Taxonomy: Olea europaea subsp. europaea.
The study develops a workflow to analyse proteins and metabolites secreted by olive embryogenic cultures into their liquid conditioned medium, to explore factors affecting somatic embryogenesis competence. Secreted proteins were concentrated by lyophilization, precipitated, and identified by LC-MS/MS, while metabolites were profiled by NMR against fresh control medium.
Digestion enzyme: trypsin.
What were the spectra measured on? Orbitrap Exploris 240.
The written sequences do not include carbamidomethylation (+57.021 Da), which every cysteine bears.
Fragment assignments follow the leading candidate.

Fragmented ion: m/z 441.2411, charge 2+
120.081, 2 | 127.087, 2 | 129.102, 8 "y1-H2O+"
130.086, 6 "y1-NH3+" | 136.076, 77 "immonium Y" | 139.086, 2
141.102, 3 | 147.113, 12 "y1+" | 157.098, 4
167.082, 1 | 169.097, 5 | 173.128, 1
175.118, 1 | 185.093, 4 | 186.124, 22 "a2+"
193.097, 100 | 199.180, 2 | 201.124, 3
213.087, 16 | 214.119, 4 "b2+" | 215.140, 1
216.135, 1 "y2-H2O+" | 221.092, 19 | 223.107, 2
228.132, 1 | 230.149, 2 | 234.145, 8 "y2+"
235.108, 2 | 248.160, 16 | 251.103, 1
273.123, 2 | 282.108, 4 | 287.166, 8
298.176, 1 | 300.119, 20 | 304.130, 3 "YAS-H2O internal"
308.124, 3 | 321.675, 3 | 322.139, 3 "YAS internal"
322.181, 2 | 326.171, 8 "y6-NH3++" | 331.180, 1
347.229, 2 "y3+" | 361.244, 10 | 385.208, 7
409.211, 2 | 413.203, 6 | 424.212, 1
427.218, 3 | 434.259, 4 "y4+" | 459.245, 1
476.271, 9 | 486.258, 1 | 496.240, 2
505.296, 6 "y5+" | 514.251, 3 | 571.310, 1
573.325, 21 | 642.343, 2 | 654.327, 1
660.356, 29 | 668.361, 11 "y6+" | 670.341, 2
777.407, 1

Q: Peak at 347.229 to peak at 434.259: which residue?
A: Delta = 87.030; match: serine (S) (residue mass 87.032).

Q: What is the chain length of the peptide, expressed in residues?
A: Length: 8 residues.

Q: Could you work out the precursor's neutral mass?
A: First m/z − 1.00728, then × 2: 880.468 Da.

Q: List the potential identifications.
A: {"NVYASLSK": "99%"}